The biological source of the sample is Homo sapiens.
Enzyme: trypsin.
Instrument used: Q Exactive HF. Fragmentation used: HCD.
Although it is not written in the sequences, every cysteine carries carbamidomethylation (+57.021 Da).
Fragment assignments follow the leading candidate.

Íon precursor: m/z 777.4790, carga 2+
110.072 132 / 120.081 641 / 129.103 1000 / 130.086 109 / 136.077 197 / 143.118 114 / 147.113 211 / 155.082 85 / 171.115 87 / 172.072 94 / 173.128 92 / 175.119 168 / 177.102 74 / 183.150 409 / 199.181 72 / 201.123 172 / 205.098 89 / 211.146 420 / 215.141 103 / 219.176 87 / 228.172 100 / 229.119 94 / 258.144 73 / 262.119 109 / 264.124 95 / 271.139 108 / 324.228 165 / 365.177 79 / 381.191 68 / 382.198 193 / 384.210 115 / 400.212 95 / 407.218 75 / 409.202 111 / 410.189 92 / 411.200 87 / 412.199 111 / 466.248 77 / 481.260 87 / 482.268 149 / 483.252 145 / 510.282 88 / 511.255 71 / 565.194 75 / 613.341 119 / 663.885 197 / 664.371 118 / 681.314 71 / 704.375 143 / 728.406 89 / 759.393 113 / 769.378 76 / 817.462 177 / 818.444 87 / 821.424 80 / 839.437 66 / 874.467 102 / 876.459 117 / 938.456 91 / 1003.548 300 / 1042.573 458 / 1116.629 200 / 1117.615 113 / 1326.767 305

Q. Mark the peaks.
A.
147.113	y1 +K
704.375	y6
817.462	y7 +I
1003.548	y8 +W
1116.629	y9 +I
1326.767	y11 +PL
663.885	y11 2+
228.172	b2 +VK
129.103	y1-H2O
130.086	y1-NH3
258.144	y2-H2O
211.146	b2-NH3
324.228	internal-PLI

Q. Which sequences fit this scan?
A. VKPLIWIESVIEK
Chance of being right: 0.99
Other contenders: -

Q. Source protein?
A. AP-1 complex subunit mu-2 (AP1M2, Q9Y6Q5), residues 273 to 285; the same sequence is also encoded elsewhere (other genes: 1).